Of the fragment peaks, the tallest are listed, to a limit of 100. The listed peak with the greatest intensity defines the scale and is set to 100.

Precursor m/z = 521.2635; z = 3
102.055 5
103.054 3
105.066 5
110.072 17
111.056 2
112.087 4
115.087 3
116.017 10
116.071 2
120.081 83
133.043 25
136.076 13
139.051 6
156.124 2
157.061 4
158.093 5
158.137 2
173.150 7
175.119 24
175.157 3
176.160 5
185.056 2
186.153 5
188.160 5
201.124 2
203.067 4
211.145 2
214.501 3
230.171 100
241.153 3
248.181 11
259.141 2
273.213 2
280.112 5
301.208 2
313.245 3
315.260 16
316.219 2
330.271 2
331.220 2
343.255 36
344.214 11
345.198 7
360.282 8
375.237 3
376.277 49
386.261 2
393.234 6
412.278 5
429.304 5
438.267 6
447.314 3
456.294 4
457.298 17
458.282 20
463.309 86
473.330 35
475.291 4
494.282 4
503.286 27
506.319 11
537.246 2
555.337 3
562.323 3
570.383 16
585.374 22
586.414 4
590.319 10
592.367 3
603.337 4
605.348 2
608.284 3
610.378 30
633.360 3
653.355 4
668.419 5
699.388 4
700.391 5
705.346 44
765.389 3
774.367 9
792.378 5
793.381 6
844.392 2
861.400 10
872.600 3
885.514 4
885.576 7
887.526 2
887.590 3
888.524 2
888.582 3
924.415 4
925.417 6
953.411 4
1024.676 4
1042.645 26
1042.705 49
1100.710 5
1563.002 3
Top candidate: [TMT6plex]-LC[Carbamidomethyl]SDSC[Carbamidomethyl]FSK[TMT6plex]
Conf.: 0.99
Calculated monoisotopic mass: 1560.7682 Da | Precursor mass error: +0.3 ppm
Peaks accounted for: [(120.081, "imm. F"), (133.043, "imm. C(cam)"), (230.171, "tag ion"), (315.260, "a1+"), (343.255, "b1+"), (376.277, "y1+"), (463.309, "y2+"), (475.291, "a2+"), (503.286, "b2+"), (562.323, "a3+"), (590.319, "b3+"), (592.367, "y3-H2O+"), (610.378, "y3+"), (705.346, "b4+"), (774.367, "b5-H2O+"), (792.378, "b5+")]

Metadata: Biological source: Homo sapiens. Enzymatic digestion was performed using trypsin. The instrument was Q Exactive HF-X. Note that fragments of known charge are reported as if singly charged.